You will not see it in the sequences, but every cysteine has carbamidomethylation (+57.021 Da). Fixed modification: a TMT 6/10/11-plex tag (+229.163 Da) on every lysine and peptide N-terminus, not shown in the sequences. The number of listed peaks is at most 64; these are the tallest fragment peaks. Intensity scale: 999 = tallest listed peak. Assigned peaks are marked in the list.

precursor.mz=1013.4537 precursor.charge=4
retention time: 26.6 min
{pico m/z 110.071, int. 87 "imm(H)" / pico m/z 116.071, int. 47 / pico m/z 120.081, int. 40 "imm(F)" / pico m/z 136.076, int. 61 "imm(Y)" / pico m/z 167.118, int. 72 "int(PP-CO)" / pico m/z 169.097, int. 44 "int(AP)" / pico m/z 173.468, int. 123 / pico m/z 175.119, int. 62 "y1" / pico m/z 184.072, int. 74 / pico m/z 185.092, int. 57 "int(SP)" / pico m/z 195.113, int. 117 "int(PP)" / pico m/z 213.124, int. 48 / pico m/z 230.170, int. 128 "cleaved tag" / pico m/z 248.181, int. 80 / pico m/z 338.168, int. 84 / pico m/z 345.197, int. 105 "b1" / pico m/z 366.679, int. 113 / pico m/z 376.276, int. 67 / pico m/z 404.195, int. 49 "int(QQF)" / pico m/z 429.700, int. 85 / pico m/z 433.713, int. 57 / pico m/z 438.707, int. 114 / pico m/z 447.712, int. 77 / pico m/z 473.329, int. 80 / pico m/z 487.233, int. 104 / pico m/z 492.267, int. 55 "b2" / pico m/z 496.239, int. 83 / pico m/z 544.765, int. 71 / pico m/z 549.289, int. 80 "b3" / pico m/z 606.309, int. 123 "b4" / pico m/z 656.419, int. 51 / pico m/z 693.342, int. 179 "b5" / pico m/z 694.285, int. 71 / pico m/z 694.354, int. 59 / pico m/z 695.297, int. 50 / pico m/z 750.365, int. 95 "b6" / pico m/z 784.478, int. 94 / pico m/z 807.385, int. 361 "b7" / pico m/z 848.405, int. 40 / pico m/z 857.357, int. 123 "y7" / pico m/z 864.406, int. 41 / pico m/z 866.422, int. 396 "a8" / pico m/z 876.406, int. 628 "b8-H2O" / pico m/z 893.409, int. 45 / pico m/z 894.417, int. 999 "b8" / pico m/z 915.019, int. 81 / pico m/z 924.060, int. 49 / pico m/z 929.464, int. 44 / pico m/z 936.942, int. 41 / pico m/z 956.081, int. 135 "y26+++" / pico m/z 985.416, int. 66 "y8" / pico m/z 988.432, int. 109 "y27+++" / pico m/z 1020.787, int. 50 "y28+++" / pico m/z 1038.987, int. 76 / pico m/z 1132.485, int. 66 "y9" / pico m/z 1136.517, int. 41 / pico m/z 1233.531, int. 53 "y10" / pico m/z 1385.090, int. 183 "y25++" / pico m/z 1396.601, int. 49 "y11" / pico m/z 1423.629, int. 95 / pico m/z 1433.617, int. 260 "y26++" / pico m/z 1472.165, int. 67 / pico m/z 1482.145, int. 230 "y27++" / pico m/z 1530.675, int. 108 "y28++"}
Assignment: DFGGSGGSPPPPPSGAQQFGHGAPSEYTFQYSNCTGR plus a sodium ion in place of a proton (+21.982 Da), site not determined 90%
Source protein: Peptidase C14 caspase domain-containing protein (CTHT_0074520, G0SI51)

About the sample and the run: The sample material stems from Thermochaetoides thermophila. Experimental condition: strain: CGMCC 3.17990; material: mycelium; medium: CCM medium; time: 3 days growth; temperature: 30, 50 and 55 °C mixed in one TMT set; fraction: 3. Proteolytic enzyme: trypsin. Mass spectrometer Q Exactive Plus, fragmentation HCD.